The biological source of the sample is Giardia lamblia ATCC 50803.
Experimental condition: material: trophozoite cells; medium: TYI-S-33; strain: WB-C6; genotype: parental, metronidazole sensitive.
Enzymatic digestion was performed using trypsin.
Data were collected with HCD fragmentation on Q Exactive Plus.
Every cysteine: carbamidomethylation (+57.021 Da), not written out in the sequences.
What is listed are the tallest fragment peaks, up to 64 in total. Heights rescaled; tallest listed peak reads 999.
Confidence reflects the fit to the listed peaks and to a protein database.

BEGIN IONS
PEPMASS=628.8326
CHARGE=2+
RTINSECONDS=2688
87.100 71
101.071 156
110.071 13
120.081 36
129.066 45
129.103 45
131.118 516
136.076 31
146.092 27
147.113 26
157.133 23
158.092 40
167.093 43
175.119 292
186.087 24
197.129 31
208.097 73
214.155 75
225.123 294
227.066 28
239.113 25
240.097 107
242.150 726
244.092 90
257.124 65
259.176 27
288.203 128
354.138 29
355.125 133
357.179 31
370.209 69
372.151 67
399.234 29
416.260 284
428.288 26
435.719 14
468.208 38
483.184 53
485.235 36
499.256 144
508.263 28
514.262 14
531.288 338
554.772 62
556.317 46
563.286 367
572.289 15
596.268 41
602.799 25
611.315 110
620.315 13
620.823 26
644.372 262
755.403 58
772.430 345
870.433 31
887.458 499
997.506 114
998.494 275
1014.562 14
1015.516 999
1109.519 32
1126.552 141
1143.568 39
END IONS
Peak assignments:
ion	m/z
y1 +R	175.119
y2 +I	288.203
y3 +Q	416.260
y4 +D	531.288
y5 +L	644.372
y6 +Q	772.430
y7 +D	887.458
y8 +Q	1015.516
y8++	508.263
y9 +Q	1143.568
y9++	572.289
b2 +IQ	242.150
b3 +Q	370.209
b4 +D	485.235
y1-NH3	158.092
y3-NH3	399.234
y4-NH3	514.262
y6-NH3	755.403
y7-NH3	870.433
y7-NH3++	435.719
y8-H2O	997.506
y8-NH3	998.494
y8-H2O++	499.256
y9-NH3	1126.552
y9-H2O++	563.286
b2-NH3	225.123
b4-NH3	468.208
b5-NH3	596.268
a2	214.155
p-NH3++	620.315
internal QD	244.092
internal QQ	257.124
internal DQL	357.179
internal QQD	372.151
immonium Q	101.071
Likeliest peptide: IQQDQLDQIR
How sure: firm
Runners-up: nothing close
Mods: none
Formula: C52H89N17O19
Monoisotopic mass: 1255.6521 Da
Error: -1.1 ppm
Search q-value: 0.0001
Species: Giardia intestinalis
Observed mass: 1255.651 Da
Order taken from the database: none